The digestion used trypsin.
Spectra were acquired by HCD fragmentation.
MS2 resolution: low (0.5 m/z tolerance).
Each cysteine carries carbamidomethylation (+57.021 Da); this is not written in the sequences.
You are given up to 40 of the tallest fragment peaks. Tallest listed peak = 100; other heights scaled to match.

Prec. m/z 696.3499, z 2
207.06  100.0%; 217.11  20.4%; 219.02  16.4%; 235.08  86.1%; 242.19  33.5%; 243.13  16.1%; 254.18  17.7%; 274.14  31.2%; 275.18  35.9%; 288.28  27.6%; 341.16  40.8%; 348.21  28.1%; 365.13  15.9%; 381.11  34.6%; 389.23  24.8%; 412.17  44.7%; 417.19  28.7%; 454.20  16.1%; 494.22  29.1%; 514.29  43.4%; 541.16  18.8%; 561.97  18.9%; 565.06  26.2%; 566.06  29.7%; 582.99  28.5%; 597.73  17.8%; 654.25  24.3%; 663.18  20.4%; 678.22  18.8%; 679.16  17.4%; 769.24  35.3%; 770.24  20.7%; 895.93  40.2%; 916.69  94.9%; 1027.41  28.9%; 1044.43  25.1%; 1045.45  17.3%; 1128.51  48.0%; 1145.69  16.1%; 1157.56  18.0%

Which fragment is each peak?
275.18 = y3; 412.17 = y4; 541.16 = y5; 654.25 = y6; 769.24 = y7; 1044.43 = y9; 1157.56 = y10; 235.08 = b2; 348.21 = b3; 1027.41 = y9-NH3; 217.11 = b2-H2O; 207.06 = a2; 770.24 = y7 isotope; 1045.45 = y9 isotope

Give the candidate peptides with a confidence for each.
SFLQFDIEHGAK
Conf.: very high

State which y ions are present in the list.
y3, y4, y5, y6, y7, y9 and y10.

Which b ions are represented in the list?
b2 and b3.

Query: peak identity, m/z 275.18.
m/z 275.18 is due to y3, that is, the last 3 residues (GAK), charge 1+.